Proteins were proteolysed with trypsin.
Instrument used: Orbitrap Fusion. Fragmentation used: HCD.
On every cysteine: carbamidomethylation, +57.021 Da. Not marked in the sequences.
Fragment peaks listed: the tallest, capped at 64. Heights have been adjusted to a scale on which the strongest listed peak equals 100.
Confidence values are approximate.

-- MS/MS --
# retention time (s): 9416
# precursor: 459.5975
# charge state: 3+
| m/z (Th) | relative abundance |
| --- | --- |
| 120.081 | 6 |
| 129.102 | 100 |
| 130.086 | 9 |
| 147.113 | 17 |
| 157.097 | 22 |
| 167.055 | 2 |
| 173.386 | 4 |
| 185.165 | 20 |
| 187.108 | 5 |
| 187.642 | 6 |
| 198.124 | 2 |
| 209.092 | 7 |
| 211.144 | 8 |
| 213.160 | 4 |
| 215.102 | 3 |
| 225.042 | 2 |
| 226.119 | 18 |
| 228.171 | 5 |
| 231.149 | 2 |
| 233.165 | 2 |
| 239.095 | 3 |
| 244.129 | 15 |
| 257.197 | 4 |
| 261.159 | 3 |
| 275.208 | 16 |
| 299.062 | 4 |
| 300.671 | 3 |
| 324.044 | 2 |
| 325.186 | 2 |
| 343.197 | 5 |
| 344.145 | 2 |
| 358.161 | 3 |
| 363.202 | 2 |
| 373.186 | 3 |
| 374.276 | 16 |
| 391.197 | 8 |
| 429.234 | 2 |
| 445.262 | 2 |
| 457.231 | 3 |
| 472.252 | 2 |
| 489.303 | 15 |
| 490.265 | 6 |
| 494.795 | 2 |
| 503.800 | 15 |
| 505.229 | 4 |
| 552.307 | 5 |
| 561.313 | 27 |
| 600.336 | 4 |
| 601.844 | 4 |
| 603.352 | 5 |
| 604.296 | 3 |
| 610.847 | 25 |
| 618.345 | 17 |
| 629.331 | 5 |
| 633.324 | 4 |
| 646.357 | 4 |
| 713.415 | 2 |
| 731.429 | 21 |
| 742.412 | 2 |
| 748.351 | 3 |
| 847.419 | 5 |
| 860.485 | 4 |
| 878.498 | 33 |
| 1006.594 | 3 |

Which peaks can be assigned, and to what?
y1 = 147.113, y2 = 275.208, y3 = 374.276, y3++ = 187.642, y4 = 489.303, y5 = 618.345, y6 = 731.429, y7 = 878.498, y8 = 1006.594, y8++ = 503.800, y9++ = 561.313, y10++ = 610.847, b1 = 157.097, b5 = 646.357, y1-NH3 = 130.086, y2-H2O = 257.197, y5-H2O = 600.336, y5-H2O++ = 300.671, y6-H2O = 713.415, y7-H2O = 860.485, y8-H2O++ = 494.795, y9-H2O++ = 552.307, y10-H2O++ = 601.844, b5-NH3 = 629.331, b6-NH3 = 742.412, a1 = 129.102, a2 = 228.171, a3 = 343.197, int VD-CO = 187.108, int VD = 215.102, int FL-CO = 233.165, int DK = 244.129, int FL = 261.159, int EDV = 344.145, int LED = 358.161, int DKF = 391.197, int LEDV = 457.231, int VDKF = 490.265, int FLED = 505.229, imm F = 120.081

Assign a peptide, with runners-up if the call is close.
- [Carbamyl]-LVDKFLEDVKK [90%]